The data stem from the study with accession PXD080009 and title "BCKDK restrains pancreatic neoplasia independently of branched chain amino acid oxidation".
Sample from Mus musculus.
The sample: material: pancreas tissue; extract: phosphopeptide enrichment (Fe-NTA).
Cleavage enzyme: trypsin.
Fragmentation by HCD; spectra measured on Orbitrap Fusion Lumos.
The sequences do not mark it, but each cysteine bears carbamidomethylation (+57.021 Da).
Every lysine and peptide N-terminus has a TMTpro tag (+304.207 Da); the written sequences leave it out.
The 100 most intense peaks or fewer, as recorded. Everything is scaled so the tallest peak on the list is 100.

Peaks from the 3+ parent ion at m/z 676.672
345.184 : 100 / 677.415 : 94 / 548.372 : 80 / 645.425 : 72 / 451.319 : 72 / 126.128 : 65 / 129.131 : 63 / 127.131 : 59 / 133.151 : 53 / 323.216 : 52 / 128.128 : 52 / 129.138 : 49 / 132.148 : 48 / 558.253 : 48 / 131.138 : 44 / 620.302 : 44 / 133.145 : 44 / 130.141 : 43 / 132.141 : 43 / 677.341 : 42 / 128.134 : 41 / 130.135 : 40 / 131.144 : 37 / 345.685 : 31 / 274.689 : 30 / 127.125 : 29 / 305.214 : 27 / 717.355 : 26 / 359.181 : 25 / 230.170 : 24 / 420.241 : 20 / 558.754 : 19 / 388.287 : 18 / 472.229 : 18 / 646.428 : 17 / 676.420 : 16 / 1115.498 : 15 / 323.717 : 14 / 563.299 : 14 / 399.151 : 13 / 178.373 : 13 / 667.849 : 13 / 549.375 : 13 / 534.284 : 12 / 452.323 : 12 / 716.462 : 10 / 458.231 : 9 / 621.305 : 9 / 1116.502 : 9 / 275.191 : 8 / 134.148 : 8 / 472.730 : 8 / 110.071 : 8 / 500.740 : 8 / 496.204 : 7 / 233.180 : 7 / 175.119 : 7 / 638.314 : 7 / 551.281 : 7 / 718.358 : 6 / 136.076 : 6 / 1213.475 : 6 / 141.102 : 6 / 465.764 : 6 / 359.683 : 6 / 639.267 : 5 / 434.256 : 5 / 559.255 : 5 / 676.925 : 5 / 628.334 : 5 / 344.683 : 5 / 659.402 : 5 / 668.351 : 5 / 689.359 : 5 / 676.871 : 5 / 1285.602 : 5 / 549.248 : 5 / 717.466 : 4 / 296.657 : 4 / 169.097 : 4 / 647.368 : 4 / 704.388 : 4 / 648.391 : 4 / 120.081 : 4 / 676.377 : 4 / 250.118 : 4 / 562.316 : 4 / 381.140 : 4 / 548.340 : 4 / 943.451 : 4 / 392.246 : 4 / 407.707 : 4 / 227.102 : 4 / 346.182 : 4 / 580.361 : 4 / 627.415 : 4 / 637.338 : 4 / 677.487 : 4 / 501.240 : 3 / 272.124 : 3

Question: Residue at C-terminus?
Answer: Lysine, K.

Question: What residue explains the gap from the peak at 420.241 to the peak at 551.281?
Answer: Spacing 131.040 -> methionine (M), residue mass 131.040.

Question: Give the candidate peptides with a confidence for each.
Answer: {"DMS[+79.9663]PPEGDVAPPK": "99%"}

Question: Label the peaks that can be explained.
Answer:
reporter: 126.13
reporter: 127.13
reporter: 127.13
reporter: 128.13
reporter: 128.13
reporter: 129.13
reporter: 129.14
reporter: 130.14
reporter: 130.14
reporter: 131.14
reporter: 131.14
reporter: 132.14
reporter: 132.15
reporter: 133.15
reporter: 133.15
reporter: 134.15
internal AP-CO: 141.10
internal AP: 169.10
internal PE: 227.10
internal GDV: 272.12
y(2)++: 274.69
y(2)++ M+1: 275.19
intact tag: 305.21
y(3)++: 323.22
y(3)++ M+1: 323.72
a(1): 392.25
internal PEGD: 399.15
b(1): 420.24
y(1): 451.32
y(1) M+1: 452.32
internal PPEGD: 496.20
y(2): 548.37
y(2) M+1: 549.38
b(2): 551.28
b(3)-H3PO4: 620.30
b(3)-H3PO4 M+1: 621.31
y(3)-H2O: 627.42
y(3): 645.43
y(3) M+1: 646.43
y(4): 716.46
b(4)-H3PO4: 717.36
y(4) M+1: 717.47
b(4)-H3PO4 M+1: 718.36
b(6)-H3PO4: 943.45
b(8)-H3PO4: 1115.50
b(8)-H3PO4 M+1: 1116.50
b(8): 1213.48
b(10)-H3PO4: 1285.60

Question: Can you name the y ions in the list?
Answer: y1, y2, y3 and y4.

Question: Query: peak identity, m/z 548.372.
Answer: m/z 548.372 is y(2): the last 2 residues (PK), charge 1+.